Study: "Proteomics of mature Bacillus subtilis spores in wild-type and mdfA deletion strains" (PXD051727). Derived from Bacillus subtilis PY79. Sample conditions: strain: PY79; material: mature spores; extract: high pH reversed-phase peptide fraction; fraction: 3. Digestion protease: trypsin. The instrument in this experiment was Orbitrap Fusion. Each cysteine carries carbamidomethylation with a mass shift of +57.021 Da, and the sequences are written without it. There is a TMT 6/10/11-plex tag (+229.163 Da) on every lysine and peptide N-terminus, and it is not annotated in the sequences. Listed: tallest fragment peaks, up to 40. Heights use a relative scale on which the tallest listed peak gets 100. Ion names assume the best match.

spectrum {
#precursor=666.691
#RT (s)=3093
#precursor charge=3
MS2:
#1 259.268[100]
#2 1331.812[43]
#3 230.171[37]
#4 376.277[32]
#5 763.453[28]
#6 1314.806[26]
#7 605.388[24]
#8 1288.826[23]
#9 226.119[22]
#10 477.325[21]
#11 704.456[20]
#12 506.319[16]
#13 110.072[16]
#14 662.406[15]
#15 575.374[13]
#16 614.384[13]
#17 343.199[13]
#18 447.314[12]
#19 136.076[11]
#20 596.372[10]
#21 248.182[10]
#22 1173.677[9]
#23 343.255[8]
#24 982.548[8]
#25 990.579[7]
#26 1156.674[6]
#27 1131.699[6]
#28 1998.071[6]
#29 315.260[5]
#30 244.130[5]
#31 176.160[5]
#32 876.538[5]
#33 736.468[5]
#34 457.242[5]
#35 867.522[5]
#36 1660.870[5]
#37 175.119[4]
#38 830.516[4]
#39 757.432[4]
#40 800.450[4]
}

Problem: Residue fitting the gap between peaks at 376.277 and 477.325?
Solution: The gap comes to 101.048. The residue that fits is threonine (T), residue mass 101.048.

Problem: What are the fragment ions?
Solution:
mz,ion
376.277,y1
477.325,y2
614.384,y3
800.450,y5
343.255,b1
506.319,b2
605.388,b3
704.456,b4
867.522,b5
982.548,b6
596.372,y3-H2O
315.260,a1
1998.071,precursor
110.072,imm(H)
136.076,imm(Y)
230.171,whole tag

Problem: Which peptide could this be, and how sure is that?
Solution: IYVVYDSEGEHTK (confidence 99%)

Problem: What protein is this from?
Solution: Uncharacterized protein YhcB (yhcB, P54586), residues 3 to 15.

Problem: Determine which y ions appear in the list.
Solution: y1, y2, y3 and y5.